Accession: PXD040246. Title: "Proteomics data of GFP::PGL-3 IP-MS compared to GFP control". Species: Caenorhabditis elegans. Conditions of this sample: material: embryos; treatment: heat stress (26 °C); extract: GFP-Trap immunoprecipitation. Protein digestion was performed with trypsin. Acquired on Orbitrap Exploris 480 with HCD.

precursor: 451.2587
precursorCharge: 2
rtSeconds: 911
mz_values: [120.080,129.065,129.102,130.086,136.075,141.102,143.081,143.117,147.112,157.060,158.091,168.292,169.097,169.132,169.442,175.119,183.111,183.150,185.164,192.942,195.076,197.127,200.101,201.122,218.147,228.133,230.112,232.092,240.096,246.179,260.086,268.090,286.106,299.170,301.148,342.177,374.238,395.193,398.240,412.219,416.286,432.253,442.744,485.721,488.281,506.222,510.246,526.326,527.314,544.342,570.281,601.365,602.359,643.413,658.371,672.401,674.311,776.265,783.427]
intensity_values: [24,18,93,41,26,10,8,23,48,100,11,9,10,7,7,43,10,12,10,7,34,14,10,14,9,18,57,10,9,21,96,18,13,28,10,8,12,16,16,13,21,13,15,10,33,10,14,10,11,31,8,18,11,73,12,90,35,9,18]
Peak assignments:
- y1 +K, 147.112
- y3 +NL, 374.238
- y4 +N, 488.281
- y5 +I, 601.365
- y6 +A, 672.401
- b2 +TQ, 230.112
- b3 +A, 301.148
- y1-H2O, 129.102
- y1-NH3, 130.086
- y7-NH3, 783.427
- prec-NH3++, 442.744
- int(AIN), 299.170
- int(INN), 342.177
Peptide matches:
1) TQAINNLK (prob. 0.98)
Mods: none
Molecular formula: C38H68N12O13
Calculated mass: 900.5029 Da
Mass error: -0.0 ppm
Cleavages seen: 5 of 7
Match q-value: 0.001
Protein: Kinase suppressor of Ras A (ksr-1, G5EFD2)
Position in protein: 28-35
Organism: Caenorhabditis elegans
Neutral mass: 900.503 Da